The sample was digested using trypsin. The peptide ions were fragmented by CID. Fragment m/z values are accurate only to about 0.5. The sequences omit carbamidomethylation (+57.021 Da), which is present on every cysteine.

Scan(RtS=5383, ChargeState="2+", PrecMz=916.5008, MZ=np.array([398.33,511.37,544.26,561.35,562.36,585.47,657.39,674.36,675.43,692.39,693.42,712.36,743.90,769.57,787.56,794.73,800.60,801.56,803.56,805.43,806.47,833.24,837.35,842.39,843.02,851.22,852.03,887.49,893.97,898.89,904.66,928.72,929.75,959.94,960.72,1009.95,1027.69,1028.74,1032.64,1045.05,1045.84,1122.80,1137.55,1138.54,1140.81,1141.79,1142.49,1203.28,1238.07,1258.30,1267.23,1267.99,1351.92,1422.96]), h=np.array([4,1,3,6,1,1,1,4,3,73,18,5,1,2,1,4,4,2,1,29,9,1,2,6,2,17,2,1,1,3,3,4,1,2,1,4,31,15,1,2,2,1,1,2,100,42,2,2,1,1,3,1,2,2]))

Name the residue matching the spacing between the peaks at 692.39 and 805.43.
For a gap of 113.04, the match is leucine or isoleucine (L/I), with residue mass 113.08.

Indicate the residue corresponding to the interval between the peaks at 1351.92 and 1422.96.
The observed gap, 71.04, agrees with the residue mass of alanine (A), 71.04.

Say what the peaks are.
- y6-18, 674.36
- y6, 692.39
- y6+i, 693.42
- b7, 800.60
- b7+i, 801.56
- y7, 805.43
- y7+i, 806.47
- b15^2 or y15-18^2, 851.22
- y8, 904.66
- b8, 928.72
- b8+i, 929.75
- b9, 1027.69
- b9+i, 1028.74
- b10, 1140.81
- b10+i, 1141.79
- b12, 1351.92
- b13, 1422.96

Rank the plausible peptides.
LLTTRSQQVLPNADYL
Probability correct: 99%

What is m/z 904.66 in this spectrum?
At m/z 904.66 the ion is y8, which denotes the last 8 residues (VLPNADYL), charge 1+.

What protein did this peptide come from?
Isochorismatase (dhbB, P45743), residues 297 to 312.